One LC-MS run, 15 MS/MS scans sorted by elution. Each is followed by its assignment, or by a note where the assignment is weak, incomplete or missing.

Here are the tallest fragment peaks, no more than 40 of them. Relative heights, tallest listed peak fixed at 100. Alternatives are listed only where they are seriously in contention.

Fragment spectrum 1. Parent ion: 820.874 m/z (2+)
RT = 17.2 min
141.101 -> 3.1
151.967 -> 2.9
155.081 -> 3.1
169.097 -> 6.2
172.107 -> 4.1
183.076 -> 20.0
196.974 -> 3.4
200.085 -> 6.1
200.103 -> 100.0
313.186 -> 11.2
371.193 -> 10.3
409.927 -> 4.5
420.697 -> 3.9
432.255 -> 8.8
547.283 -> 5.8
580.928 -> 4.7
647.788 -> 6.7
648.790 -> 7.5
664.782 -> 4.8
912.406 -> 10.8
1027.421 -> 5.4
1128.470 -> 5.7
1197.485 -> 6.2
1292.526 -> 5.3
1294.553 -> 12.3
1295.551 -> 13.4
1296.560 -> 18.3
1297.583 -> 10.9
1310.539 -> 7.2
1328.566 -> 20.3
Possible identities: no reliable match

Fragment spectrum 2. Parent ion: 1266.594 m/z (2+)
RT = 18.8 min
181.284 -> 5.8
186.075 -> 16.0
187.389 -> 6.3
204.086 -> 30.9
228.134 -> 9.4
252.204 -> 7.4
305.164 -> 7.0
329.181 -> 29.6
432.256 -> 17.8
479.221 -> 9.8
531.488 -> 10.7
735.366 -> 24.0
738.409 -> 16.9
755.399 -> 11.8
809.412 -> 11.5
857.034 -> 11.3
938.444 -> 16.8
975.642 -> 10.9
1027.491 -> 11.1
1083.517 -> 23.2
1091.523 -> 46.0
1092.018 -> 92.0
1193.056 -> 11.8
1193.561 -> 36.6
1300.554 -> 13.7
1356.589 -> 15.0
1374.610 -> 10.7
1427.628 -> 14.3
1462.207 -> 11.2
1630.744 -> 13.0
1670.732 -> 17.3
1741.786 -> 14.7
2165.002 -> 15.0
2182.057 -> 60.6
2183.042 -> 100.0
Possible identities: unassigned

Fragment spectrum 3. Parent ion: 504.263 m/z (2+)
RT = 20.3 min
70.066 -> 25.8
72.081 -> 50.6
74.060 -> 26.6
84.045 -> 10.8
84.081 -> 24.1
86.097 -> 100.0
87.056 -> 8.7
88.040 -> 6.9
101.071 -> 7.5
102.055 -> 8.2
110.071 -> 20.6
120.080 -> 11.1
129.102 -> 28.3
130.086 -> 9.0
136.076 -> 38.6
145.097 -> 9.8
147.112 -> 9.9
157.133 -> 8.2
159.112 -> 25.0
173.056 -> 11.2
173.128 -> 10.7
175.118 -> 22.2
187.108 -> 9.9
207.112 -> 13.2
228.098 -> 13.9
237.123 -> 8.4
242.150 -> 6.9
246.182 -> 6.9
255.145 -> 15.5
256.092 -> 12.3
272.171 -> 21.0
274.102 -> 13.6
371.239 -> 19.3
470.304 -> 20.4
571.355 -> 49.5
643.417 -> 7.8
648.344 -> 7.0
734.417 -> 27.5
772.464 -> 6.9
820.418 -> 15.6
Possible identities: unidentified

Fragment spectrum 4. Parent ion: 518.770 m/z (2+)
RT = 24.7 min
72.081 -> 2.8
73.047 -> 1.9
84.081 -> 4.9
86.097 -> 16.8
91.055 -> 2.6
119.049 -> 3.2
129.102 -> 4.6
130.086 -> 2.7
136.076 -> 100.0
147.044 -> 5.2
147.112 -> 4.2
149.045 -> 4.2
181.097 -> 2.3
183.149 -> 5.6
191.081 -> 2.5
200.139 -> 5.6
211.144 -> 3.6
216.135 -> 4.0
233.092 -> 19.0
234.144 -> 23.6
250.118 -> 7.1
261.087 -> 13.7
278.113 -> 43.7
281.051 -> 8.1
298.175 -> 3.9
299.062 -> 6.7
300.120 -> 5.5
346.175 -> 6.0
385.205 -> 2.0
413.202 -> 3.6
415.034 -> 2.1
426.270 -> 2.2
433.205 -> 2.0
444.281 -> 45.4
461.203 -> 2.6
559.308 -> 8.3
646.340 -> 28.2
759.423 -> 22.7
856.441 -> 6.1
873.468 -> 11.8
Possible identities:
1. YNIAEK[+42.0106]EK, probability 85%
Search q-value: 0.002; Order not shown by the fragments: A4-E7
Matched peaks: Imm-K-NH3 at 84.081 | Imm-L/I at 86.097 | y1-H2O at 129.102 | y1-NH3 at 130.086 | Imm-Y at 136.076 | y1 at 147.112 | a2 at 250.118 | b2-NH3 at 261.087 | b2 at 278.113 | y5 at 646.340 | y6 at 759.423 | y7-NH3 at 856.441 | y7 at 873.468

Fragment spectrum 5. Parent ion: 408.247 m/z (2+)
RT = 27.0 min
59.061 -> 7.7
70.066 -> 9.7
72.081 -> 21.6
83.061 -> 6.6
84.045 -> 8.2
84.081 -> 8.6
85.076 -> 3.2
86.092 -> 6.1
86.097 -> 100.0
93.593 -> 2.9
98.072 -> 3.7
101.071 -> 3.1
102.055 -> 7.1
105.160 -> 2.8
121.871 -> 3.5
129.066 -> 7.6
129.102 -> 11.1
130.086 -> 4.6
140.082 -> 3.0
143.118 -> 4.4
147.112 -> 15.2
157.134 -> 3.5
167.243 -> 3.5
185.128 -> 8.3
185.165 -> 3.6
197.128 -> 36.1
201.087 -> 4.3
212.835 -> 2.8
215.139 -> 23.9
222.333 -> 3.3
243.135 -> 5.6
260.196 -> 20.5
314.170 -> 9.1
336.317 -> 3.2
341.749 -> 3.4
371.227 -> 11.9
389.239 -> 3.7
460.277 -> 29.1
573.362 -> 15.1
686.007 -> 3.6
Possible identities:
1. EILAELK, probability 90%
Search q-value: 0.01; Order not shown by the fragments: E1-I2
Matched peaks: Imm-E-H2O at 84.045 | Imm-K-NH3 at 84.081 | Imm-L/I at 86.097 | a1 at 102.055 | y1-H2O at 129.102 | y1-NH3 at 130.086 | y1 at 147.112 | int(LA-CO) at 157.134 | int(LA) at 185.128 | int(AE) at 201.087 | a2 at 215.139 | b2 at 243.135 | y2 at 260.196 | int(LAE) at 314.170 | y3-H2O at 371.227 | y3 at 389.239 | y4 at 460.277 | y5 at 573.362

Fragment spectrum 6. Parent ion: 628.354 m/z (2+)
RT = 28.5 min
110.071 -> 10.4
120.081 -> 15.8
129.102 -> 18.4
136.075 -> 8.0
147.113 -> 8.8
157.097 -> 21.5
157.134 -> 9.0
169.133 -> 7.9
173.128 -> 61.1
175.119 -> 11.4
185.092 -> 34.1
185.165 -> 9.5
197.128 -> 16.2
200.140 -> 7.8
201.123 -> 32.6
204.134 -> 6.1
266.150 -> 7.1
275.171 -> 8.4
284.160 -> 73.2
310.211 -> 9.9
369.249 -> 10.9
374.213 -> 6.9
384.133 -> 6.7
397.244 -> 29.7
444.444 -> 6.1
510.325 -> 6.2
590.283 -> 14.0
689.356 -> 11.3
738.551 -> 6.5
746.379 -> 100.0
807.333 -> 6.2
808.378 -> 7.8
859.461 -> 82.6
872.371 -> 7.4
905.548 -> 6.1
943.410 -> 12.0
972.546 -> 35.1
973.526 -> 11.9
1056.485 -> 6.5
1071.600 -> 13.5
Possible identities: unidentified

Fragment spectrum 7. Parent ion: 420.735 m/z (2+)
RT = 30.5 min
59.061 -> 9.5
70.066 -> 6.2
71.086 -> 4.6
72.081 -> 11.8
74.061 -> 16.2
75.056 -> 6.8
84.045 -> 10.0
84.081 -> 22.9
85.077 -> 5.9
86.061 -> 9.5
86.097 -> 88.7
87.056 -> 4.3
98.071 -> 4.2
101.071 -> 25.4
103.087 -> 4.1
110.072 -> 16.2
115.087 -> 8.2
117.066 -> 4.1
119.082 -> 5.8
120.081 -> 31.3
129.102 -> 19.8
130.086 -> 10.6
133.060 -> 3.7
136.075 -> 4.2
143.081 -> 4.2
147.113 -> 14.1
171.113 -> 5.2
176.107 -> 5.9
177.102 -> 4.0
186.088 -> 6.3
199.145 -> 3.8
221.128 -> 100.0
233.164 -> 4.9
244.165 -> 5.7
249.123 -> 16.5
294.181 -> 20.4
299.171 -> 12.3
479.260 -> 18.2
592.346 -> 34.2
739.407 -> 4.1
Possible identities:
1. TFLGQFK, probability 90%
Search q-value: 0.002; Order not shown by the fragments: G4-Q5
Matched peaks: a1 at 74.061 | Imm-Q-NH3 at 84.045 | Imm-K-NH3 at 84.081 | Imm-L/I at 86.097 | Imm-Q at 101.071 | Imm-F at 120.081 | y1-H2O at 129.102 | y1-NH3 at 130.086 | y1 at 147.113 | int(LG) at 171.113 | int(GQ) at 186.088 | a2 at 221.128 | b2 at 249.123 | y2 at 294.181 | int(LGQ) at 299.171 | y4 at 479.260 | y5 at 592.346 | y6 at 739.407

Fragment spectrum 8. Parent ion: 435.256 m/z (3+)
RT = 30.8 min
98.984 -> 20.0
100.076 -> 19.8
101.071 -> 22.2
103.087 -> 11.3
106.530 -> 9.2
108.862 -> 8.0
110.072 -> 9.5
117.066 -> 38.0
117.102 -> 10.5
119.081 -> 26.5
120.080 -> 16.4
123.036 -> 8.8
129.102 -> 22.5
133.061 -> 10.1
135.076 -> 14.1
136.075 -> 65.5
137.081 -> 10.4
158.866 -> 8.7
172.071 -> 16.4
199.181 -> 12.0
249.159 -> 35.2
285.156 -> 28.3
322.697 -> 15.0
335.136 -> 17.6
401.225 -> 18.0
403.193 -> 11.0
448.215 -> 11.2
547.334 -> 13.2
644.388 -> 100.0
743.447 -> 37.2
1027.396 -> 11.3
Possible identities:
1. IYNGIVPFRPK, probability 90%
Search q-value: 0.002; Order not shown by the fragments: I1-G4, F8-K11
Matched peaks: Imm-F at 120.080 | y1-H2O at 129.102 | Imm-Y at 136.075 | Imm-Y iso1 at 137.081 | int(NG) at 172.071 | a2 at 249.159 | int(NGI) at 285.156 | y5^2+ at 322.697 | int(YNG) at 335.136 | int(PFR) at 401.225 | b4 at 448.215 | y4 at 547.334 | y5 at 644.388 | y6 at 743.447

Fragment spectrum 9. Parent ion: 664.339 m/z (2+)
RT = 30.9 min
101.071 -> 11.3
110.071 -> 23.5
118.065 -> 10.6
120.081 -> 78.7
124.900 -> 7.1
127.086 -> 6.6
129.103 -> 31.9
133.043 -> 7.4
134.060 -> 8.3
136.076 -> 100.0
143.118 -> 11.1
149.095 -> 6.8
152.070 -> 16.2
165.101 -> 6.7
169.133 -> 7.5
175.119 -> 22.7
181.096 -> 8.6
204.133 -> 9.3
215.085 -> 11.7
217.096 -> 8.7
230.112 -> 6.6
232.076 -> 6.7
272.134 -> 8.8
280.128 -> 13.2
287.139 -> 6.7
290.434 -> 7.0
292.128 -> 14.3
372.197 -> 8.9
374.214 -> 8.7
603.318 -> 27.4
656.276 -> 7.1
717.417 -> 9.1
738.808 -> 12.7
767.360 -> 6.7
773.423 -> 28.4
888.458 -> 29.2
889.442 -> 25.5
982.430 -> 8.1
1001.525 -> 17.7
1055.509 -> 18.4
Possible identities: unidentified

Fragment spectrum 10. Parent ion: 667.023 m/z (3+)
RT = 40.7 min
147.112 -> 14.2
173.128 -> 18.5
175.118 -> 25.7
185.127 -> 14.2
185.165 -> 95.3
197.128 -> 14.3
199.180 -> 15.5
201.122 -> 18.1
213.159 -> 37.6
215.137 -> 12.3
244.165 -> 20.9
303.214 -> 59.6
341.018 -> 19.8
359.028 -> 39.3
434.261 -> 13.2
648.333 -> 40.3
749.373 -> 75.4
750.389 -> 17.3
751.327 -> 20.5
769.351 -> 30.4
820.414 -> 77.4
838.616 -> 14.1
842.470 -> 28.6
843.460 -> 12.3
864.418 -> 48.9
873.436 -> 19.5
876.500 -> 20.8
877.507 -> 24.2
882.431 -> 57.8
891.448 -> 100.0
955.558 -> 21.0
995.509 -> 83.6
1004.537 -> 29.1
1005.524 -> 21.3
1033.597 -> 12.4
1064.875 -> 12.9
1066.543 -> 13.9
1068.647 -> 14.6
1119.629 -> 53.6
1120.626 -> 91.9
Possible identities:
1. GTLSHDASILLAATTEDKR, probability 99%
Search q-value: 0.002; Order not shown by the fragments: G1-S8, T15-D17
Matched peaks: int(LS-CO) at 173.128 | y1 at 175.118 | int(LA) at 185.127 | int(TL-H2O) at 197.128 | int(LS) at 201.122 | int(TL) at 215.137 | a3 at 244.165 | y2 at 303.214 | y5 at 648.333 | y6 at 749.373 | b8-H2O at 751.327 | b8 at 769.351 | y7 at 820.414 | b9-H2O at 864.418 | y8-H2O at 873.436 | b9 at 882.431 | y8 at 891.448 | b10 at 995.509 | y9 at 1004.537

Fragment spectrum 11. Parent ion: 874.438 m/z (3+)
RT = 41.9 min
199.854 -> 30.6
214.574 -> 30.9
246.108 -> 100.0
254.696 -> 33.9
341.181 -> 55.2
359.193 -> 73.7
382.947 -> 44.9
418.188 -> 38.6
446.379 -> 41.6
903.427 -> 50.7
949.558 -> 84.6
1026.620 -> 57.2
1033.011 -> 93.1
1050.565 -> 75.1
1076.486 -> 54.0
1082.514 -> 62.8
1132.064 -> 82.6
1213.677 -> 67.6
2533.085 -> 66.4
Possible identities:
1. TGSLVVAHTEHEM[+15.9949]YTLQELYKR, probability 90%
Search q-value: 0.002; Order not shown by the fragments: T1-S3, A7-M13, Y14-T15, L16-R22
Matched peaks: b3 at 246.108 | b4-H2O at 341.181 | b4 at 359.193 | y7 at 949.558 | y16^2+ at 1033.011 | y17^2+ at 1082.514 | y18^2+ at 1132.064 | y9 at 1213.677

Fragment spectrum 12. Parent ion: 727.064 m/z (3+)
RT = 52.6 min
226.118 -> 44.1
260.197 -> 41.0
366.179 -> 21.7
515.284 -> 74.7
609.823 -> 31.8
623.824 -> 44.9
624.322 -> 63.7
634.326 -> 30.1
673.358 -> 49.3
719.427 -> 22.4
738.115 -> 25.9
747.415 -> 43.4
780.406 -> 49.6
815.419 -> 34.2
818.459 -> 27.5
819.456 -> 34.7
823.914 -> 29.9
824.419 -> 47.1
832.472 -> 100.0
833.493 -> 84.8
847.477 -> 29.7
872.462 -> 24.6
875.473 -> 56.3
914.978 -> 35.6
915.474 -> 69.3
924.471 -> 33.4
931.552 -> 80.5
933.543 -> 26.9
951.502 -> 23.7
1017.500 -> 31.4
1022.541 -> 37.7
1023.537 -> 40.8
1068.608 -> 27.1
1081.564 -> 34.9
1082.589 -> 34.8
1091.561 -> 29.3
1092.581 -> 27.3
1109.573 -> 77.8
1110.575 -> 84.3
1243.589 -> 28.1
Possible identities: no peptide assigned

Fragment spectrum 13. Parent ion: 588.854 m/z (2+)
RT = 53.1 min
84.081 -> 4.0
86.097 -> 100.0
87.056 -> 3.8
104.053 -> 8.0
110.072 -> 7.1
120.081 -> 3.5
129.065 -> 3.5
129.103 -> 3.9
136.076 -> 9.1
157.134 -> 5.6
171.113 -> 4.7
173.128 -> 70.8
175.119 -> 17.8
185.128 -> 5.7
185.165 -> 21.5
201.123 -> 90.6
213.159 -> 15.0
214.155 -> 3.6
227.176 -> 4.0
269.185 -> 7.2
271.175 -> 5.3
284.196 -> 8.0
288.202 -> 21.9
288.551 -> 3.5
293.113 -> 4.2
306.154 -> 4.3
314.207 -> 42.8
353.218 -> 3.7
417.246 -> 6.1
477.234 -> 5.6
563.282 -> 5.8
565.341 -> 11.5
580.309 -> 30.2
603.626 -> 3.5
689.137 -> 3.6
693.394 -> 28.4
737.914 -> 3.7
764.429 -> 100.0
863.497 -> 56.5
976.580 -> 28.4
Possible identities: no confident match

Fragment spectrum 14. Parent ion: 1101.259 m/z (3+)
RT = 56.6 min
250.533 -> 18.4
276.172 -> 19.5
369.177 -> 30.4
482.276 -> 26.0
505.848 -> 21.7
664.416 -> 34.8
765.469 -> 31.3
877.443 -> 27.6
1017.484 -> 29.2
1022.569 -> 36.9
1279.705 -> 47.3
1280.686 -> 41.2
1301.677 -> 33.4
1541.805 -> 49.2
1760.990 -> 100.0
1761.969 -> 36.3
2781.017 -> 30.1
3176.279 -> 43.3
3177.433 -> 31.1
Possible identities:
1. WTFKPAANVGDILQPGDVIGTVQETPAVLHK, probability 60%
Matched peaks: int(PGDV) at 369.177 | y6 at 664.416 | y7 at 765.469 | y9 at 1022.569 | y12 at 1279.705 | b14 at 1541.805

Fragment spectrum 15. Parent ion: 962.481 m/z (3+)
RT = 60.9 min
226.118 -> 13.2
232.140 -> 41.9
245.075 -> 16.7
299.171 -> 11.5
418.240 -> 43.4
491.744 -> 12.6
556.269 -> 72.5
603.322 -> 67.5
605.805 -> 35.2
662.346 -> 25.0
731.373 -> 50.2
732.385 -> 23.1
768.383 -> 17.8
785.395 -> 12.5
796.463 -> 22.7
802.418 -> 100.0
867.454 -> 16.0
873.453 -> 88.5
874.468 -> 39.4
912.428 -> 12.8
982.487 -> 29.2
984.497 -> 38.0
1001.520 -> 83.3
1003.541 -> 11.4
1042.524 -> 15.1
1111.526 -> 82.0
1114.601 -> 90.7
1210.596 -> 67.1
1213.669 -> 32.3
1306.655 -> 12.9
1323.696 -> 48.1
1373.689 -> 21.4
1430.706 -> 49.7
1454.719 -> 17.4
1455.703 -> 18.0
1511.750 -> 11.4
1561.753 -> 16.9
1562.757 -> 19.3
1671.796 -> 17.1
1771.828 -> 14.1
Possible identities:
1. AGIK[+42.0106]PEDVDEVLM[+15.9949]GC[+57.0215]VLQAAQGQSVGR, probability 85%
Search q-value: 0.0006; Order not shown by the fragments: A1-M13, G22-Q23, S24-V25, G26-R27
Matched peaks: y2 at 232.140 | int(ED) at 245.075 | y4 at 418.240 | y6 at 603.322 | y7 at 731.373 | y8-NH3 at 785.395 | y8 at 802.418 | y9 at 873.453 | y10-NH3 at 984.497 | y10 at 1001.520 | b19^2+ at 1042.524 | y11 at 1114.601 | y12 at 1213.669 | y13 at 1373.689 | y14 at 1430.706 | b13 at 1455.703 | b16 at 1771.828

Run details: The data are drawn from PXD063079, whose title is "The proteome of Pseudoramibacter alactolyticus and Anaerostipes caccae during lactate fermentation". The study's record names Anaerostipes caccae and Pseudoramibacter alactolyticus. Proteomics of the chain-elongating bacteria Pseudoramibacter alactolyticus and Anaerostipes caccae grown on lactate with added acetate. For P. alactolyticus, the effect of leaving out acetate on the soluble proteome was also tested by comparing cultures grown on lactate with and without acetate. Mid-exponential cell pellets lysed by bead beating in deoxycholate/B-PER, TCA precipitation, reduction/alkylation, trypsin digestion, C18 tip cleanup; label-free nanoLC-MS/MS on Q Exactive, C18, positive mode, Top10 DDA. Sample conditions: material: cells; time: mid-exponential phase. Digestion: trypsin. MS2 spectra: HCD, acquired on Q Exactive.